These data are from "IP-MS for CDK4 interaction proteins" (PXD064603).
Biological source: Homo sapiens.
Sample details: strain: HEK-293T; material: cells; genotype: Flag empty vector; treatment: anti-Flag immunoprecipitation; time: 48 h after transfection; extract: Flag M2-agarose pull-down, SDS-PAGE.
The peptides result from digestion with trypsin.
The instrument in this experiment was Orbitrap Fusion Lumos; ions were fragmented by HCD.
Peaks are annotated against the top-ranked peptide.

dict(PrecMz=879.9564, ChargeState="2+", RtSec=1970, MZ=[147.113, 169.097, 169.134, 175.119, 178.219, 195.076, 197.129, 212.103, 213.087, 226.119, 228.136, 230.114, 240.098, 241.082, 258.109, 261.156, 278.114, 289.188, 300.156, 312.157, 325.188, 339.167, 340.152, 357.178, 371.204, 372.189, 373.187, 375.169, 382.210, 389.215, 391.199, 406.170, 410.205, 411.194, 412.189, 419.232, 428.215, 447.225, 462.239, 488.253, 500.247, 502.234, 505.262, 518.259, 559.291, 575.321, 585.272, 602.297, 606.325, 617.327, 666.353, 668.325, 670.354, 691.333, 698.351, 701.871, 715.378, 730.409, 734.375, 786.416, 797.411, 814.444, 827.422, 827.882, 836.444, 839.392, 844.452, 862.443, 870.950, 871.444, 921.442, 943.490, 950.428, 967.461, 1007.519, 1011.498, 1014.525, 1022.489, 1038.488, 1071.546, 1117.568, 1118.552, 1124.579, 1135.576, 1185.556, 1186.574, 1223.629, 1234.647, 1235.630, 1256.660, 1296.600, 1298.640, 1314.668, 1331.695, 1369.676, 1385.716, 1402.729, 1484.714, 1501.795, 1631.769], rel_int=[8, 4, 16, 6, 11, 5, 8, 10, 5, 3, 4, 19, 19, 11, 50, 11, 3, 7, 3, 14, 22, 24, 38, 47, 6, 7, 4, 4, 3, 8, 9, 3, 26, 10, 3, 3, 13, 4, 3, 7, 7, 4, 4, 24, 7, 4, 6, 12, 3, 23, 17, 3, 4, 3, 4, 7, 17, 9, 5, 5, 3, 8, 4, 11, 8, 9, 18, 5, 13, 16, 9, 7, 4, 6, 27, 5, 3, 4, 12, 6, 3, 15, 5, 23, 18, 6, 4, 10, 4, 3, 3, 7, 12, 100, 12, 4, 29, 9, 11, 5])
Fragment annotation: 147.113 -> y1, 261.156 -> y2, 389.215 -> y3, 518.259 -> y4, 617.327 -> y5, 730.409 -> y6, 844.452 -> y7, 1007.519 -> y8, 1135.576 -> y9, 1234.647 -> y10, 1331.695 -> y11, 666.353 -> y11++, 1402.729 -> y12, 701.871 -> y12++, 1501.795 -> y13, 258.109 -> b2, 357.178 -> b3, 428.215 -> b4, 371.204 -> y3-H2O, 372.189 -> y3-NH3, 500.247 -> y4-H2O, 827.422 -> y7-NH3, 1117.568 -> y9-H2O, 1118.552 -> y9-NH3, 559.291 -> y9-H2O++, 1314.668 -> y11-NH3, 1385.716 -> y12-NH3, 240.098 -> b2-H2O, 241.082 -> b2-NH3, 339.167 -> b3-H2O, 340.152 -> b3-NH3, 410.205 -> b4-H2O, 606.325 -> b6-H2O, 1011.498 -> b9-H2O, 1124.579 -> b10-H2O, 230.114 -> a2, 870.950 -> parent-H2O++, 871.444 -> parent-NH3++, 169.097 -> AP internal, 169.134 -> PV-CO internal, 197.129 -> PV internal, 228.136 -> VQ internal, 278.114 -> YN internal, 300.156 -> EVA internal, 325.188 -> PVQ internal, 391.199 -> VQY internal, 406.170 -> QYN internal, 488.253 -> PVQY internal, 602.297 -> PVQYN internal, 715.378 -> PVQYNI internal
Best hit: QEVAPVQYNIVEQNK (confidence 99%)
Chemical formula: C77H123N21O26
Monoisotopic mass: 1757.8948 Da
Mass error: +2.0 ppm
Matched intensity: 72%
Protein match: Roundabout homolog 1 (ROBO1, Q9Y6N7)
Organism: Homo sapiens